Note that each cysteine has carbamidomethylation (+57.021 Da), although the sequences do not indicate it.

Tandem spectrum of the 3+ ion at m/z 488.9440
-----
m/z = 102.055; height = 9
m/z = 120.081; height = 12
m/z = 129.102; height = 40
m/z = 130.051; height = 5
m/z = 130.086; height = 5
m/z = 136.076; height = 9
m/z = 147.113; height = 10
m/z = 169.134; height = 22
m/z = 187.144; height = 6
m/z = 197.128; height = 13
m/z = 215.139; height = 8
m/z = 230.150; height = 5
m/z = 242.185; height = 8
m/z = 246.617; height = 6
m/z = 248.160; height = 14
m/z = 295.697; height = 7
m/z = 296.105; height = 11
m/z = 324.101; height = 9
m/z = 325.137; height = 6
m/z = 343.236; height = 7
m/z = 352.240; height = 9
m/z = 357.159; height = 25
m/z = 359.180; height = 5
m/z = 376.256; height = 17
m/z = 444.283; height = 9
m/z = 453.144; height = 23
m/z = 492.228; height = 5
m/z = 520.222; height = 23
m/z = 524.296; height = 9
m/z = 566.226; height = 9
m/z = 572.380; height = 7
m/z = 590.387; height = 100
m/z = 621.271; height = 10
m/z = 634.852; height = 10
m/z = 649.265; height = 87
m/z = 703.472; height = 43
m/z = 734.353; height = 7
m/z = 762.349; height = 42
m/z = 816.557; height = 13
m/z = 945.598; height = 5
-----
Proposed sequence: PVCYEIITLKTK (0.99)
Elemental formula: C67H113N15O19S
Calculated mass: 1463.8058 Da
Error: +3.0 ppm
Matched intensity: 94%
Neutral mass: 1463.810 Da
Peptide ends: one end was not made by the enzyme
Fragment assignments: 590.387 is y5; 649.265 is b5; 703.472 is y6; 762.349 is b6; 129.102 is y1-18; 357.159 is b3; 453.144 is internal-CYE; 520.222 is b4; 169.134 is a2; 376.256 is y3; 248.160 is y2; 197.128 is b2; 816.557 is y7; 296.105 is internal-CY-28; 621.271 is a5; 147.113 is y1; 634.852 is y10^2; 352.240 is y6^2; 444.283 is internal-TLKT; 102.055 is imm E; 324.101 is internal-CY; 136.076 is imm Y; 566.226 is internal-CYEI; 242.185 is internal-LK; 215.139 is internal-IT; 295.697 is y5^2; 572.380 is y5-18; 343.236 is y6-18^2; 734.353 is a6; 187.144 is internal-IT-28; 945.598 is y8; 492.228 is a4; 230.150 is y2-18; 130.086 is y1-17

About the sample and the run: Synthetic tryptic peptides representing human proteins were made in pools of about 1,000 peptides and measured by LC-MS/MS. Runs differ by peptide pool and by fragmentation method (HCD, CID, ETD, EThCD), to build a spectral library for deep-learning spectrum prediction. Sample conditions: run type: standard; material: synthetic tryptic peptide pool. Instrument used: Orbitrap Fusion ETD. Fragmentation used: HCD. Origin: chemical peptide synthesis.